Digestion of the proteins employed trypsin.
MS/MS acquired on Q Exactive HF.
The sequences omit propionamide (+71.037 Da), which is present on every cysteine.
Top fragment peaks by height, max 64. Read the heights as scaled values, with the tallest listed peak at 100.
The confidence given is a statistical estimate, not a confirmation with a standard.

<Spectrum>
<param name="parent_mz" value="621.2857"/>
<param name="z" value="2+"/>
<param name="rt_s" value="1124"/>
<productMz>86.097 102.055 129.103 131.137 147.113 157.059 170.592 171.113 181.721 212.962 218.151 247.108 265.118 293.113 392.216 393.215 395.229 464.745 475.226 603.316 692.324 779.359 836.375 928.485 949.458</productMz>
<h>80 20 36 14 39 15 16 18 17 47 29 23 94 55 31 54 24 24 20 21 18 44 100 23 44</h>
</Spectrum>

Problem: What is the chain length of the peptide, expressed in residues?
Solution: Length: 12 residues.

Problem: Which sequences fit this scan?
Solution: {"EYLGSSSDGQAK": "99%"}

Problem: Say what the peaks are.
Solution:
836.375 → y9
265.118 → a2
86.097 → Imm-L/I
293.113 → b2
779.359 → y8
949.458 → y10
147.113 → y1
129.103 → y1-18
218.151 → y2
102.055 → a1
475.226 → y10(2+)
692.324 → y7
171.113 → internal LG

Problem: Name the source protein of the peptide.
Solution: Carboxylic ester hydrolase (CES3, F1MI11), residues 396 to 407.

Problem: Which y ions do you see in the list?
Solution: y1, y2, y7, y8, y9 and y10.